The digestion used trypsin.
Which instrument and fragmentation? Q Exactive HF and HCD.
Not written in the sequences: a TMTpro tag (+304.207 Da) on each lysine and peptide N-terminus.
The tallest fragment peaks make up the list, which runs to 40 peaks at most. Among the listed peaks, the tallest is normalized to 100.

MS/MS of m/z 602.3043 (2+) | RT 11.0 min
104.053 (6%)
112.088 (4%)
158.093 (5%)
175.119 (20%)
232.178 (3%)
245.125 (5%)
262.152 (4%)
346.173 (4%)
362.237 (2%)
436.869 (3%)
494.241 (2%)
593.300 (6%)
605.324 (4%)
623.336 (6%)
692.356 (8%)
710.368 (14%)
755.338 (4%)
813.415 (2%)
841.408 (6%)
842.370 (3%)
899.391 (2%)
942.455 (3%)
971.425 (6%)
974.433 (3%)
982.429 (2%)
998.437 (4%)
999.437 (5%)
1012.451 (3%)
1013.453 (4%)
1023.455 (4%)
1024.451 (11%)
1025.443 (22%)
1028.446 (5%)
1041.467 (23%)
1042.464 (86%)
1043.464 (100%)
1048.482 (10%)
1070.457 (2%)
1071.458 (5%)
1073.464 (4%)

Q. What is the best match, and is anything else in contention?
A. GSSSSMTSR [0.99]

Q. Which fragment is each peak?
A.
104.053,immonium M
112.088,immonium R-NH3
158.093,y1-NH3+
175.119,y1+
245.125,y2-NH3+
262.152,y2+
346.173,y3-NH3+
362.237,b1+
494.241,y4+
593.300,p-H2O++
605.324,b4-H2O+
623.336,b4+
692.356,b5-H2O+
710.368,b5+
755.338,y7+
813.415,a6+
841.408,b6+
842.370,y8+
942.455,b7+

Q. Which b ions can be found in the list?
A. b1, b4, b5, b6 and b7.

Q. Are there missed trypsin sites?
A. None present.